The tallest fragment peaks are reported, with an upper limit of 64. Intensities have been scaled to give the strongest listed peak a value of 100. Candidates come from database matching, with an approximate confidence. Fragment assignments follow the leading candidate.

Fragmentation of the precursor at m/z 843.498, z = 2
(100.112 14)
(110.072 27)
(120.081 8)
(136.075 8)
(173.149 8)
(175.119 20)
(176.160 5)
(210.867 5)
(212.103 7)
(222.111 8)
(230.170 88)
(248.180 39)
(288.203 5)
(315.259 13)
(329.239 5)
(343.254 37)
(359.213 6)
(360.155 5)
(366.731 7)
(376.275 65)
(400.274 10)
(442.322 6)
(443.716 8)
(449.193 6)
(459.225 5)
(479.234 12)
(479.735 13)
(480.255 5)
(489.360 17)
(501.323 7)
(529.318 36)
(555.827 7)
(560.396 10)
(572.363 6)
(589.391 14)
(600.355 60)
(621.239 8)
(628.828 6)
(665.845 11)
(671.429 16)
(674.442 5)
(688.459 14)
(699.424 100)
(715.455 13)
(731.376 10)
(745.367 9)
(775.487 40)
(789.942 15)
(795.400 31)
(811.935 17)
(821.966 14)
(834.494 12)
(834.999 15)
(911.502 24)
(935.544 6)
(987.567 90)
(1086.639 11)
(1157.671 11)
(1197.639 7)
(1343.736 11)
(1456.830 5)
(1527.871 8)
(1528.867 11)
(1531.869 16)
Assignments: 376.28 = y1 +K(+229.16), 489.36 = y2 +L, 560.40 = y3 +A, 674.44 = y4 +N, 775.49 = y5 +T, 987.57 = y7 +PD, 1086.64 = y8 +V, 1157.67 = y9 +A, 1343.74 = y11 +GE, 343.25 = b1 +(+229.16)-L, 400.27 = b2 +G, 529.32 = b3 +E, 600.36 = b4 +A, 699.42 = b5 +V, 911.50 = b7 +PD, 1197.64 = b10 +TNA, 315.26 = a1, 501.32 = a3, 572.36 = a4, 671.43 = a5, 834.49 = prec-18(2+), 230.17 = cleaved tag, 835.00 = prec-18(2+) 13C
Call: (+229.16)-LGEAVPDTNALK(+229.16)
Estimated probability: 99%
Explained intensity: 61%
Backbone bonds with an ion: 10 of 11
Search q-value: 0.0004
Cleavage: one end was not made by the enzyme
Order not fixed by the main ion series: P6-D7

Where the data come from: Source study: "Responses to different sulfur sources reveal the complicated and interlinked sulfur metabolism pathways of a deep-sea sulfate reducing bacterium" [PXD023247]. Sample: Oceanidesulfovibrio marinus. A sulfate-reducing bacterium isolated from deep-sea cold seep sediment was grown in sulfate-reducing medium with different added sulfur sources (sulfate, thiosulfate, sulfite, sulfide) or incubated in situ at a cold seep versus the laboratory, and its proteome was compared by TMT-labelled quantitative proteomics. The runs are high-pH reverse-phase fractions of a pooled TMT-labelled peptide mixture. The protease used was trypsin. Instrument = Q Exactive Plus; fragmentation = HCD.